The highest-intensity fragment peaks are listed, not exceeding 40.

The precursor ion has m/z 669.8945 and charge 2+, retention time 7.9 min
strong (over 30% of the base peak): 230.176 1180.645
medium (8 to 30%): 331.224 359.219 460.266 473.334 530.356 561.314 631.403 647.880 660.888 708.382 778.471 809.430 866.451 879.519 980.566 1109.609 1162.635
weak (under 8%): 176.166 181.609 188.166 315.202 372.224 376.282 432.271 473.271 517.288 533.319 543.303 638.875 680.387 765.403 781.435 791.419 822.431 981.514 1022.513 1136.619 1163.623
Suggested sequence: [TMT6plex]-ETTFTGPK[TMT6plex] [secure]
Modified residues: a TMT 6/10/11-plex tag on the N-terminus and a TMT 6/10/11-plex tag on K8; Molecular formula: C55[13C]8H101N11[15N]2O18; Cleavages seen: 7 of 7; Precursor neutral mass: 1337.774 Da; Order taken from the database: none
Peak identities: 331.22 = a1, 359.22 = b1, 376.28 = y1, 432.27 = a2, 460.27 = b2, 473.33 = y2, 530.36 = y3, 533.32 = a3, 543.30 = b3-H2O, 561.31 = b3, 631.40 = y4, 660.89 = precursor-H2O++, 680.39 = a4, 708.38 = b4, 778.47 = y5, 781.44 = a5, 791.42 = b5-H2O, 809.43 = b5, 866.45 = b6, 879.52 = y6, 980.57 = y7

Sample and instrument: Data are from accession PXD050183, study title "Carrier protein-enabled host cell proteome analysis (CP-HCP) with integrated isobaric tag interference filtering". Sample: Escherichia coli. Sample conditions: strain: DH5-alpha; material: cell lysate digest; medium: LB broth. For digestion, trypsin was used. Run on Orbitrap Fusion, fragmented with HCD.